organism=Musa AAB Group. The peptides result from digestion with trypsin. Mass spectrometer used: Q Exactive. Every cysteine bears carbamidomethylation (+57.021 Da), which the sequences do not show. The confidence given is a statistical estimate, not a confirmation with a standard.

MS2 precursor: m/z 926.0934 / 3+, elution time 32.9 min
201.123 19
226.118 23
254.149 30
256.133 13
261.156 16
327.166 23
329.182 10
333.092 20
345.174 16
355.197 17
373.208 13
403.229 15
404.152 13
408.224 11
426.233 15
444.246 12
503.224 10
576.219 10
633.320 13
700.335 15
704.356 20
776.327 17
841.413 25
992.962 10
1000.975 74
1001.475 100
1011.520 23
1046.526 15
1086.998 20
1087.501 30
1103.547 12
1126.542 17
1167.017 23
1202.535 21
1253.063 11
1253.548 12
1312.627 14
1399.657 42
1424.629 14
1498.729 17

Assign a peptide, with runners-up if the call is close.
VTATACGDPQNYVSWDGIHATEAANK
Match probability: 99%

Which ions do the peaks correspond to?
y18++ iso1 1001.475 | y18++ 1000.975 | y13 1399.657 | b3-H2O 254.149 | y20++ iso1 1087.501 | y8 841.413 | internal-PQ 226.118 | y10 1011.520 | y21++ 1167.017 | y22++ 1202.535 | y20++ 1086.998 | y7 704.356 | b2 201.123 | y11 1126.542 | b4-H2O 355.197 | y14 1498.729 | b8 776.327 | internal-TATA 345.174 | y2 261.156 | y4 403.229 | y13++ 700.335 | b5-H2O 426.233 | y12 1312.627 | b4 373.208 | y6 633.320 | b5 444.246 | y23++ 1253.063 | internal-PQNY 503.224